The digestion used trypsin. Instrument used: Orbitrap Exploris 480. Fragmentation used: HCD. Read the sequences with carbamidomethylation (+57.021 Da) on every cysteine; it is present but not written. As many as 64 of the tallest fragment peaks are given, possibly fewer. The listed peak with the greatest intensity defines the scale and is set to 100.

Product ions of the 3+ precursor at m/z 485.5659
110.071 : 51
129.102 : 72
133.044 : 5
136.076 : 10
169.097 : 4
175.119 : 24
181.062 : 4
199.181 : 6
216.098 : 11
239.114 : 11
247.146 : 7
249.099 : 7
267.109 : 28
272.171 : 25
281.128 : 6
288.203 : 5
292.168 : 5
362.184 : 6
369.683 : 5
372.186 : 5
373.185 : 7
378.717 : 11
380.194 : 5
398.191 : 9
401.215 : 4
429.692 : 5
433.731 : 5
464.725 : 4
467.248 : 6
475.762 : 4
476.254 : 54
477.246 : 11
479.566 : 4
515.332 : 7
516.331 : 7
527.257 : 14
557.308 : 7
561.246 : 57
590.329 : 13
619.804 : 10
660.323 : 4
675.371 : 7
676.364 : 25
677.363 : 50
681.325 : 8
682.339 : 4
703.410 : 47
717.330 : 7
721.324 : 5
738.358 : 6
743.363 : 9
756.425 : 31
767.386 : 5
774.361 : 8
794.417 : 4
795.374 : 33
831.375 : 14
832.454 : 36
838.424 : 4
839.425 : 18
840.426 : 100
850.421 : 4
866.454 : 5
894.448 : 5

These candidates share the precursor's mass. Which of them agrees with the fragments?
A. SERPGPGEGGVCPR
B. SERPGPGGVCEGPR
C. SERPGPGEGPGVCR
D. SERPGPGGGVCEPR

Option D. Ion types: b and y; matched: 9 for A, 12 for B, 8 for C and 19 for D.

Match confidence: 99%
Annotation: 561.246 [y4] | 795.374 [b9] | 272.171 [y2] | 175.119 [y1] | 527.257 [b5] | 831.375 [y8] | 619.804 [y12^2] | 398.191 [b9^2] | 681.325 [b7] | 774.361 [y7] | 373.185 [b3] | 717.330 [y6] | 738.358 [b8] | 281.128 [y4^2] | 721.324 [b8-NH3] | 369.683 [b8^2] | 767.386 [a9] | 133.044 [imm C(cam)] | 894.448 [b10] | 866.454 [a10] | 660.323 [y5] | 464.725 [y9^2] | 401.215 [y3] | 479.566 [parent-H2O^3]